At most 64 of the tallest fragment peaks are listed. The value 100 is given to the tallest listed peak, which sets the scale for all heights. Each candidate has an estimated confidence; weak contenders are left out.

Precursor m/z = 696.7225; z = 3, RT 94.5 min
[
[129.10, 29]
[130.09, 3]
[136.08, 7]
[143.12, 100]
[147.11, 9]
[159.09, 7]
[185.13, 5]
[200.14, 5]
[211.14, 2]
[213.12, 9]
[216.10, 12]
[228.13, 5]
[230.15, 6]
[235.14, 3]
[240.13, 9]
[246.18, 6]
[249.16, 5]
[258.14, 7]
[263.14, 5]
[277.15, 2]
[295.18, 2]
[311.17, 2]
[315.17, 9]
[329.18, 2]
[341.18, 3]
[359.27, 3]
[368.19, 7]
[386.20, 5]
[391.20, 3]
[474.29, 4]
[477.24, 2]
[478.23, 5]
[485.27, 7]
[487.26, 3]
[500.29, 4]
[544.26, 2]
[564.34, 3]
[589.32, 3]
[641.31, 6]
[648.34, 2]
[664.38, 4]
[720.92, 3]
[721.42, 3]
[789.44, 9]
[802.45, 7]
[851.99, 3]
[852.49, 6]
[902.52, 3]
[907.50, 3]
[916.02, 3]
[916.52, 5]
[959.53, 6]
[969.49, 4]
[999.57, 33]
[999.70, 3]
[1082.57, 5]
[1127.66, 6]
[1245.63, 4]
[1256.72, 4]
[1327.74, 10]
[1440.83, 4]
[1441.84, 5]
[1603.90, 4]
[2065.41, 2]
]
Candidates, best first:
1. (+57.02)-LSQVYIAEKPLSIDDIVK [85%]
Modified residues: carbamidomethylation on the N-terminus
Calculated monoisotopic mass: 2087.1514 Da
Precursor mass error: -2.8 ppm
Matched intensity: 90%
Bonds covered: 16 of 17
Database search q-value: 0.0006
Observed mass: 2087.146 Da
Order not fixed by the main ion series: S12-I13
Fragment matches:
[
[129.10, 29] "y1-18"
[130.09, 3] "y1-17"
[136.08, 7] "imm(Y)"
[143.12, 100] "a1"
[147.11, 9] "y1"
[159.09, 7] "unknown"
[185.13, 5] "internal-IA"
[200.14, 5] "internal-QV-28"
[211.14, 2] "internal-PL"
[213.12, 9] "unknown"
[216.10, 12] "internal-SQ"
[228.13, 5] "internal-QV"
[230.15, 6] "a2"
[235.14, 3] "internal-VY-28"
[240.13, 9] "b2-18"
[246.18, 6] "y2"
[249.16, 5] "internal-YI-28"
[258.14, 7] "b2"
[263.14, 5] "internal-VY"
[277.15, 2] "internal-YI"
[295.18, 2] "unknown"
[311.17, 2] "unknown"
[315.17, 9] "internal-SQV"
[329.18, 2] "internal-AEK"
[341.18, 3] "unknown"
[359.27, 3] "y3"
[368.19, 7] "b3-18"
[386.20, 5] "b3"
[391.20, 3] "internal-QVY"
[474.29, 4] "y4"
[477.24, 2] "internal-YIAE"
[478.23, 5] "internal-SQVY"
[485.27, 7] "b4"
[487.26, 3] "unknown"
[500.29, 4] "y9^2"
[544.26, 2] "unknown"
[564.34, 3] "y10^2"
[589.32, 3] "y5"
[641.31, 6] "internal-PLSIDD"
[648.34, 2] "b5"
[664.38, 4] "y12^2"
[720.92, 3] "y13^2"
[721.42, 3] "y13^2 iso1"
[789.44, 9] "y7"
[802.45, 7] "y14^2"
[851.99, 3] "y15^2"
[852.49, 6] "y15^2 iso1"
[902.52, 3] "y8"
[907.50, 3] "y16-17^2"
[916.02, 3] "y16^2"
[916.52, 5] "y16^2 iso1"
[959.53, 6] "y17^2"
[969.49, 4] "unknown"
[999.57, 33] "y9"
[999.70, 3] "unknown"
[1082.57, 5] "unknown"
[1127.66, 6] "y10"
[1245.63, 4] "unknown"
[1256.72, 4] "y11"
[1327.74, 10] "y12"
[1440.83, 4] "y13"
[1441.84, 5] "y13 iso1"
[1603.90, 4] "y14"
[2065.41, 2] "unknown"
]

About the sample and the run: The digesting enzyme was trypsin. Spectra were acquired by HCD fragmentation; the instrument was Orbitrap Exploris 480.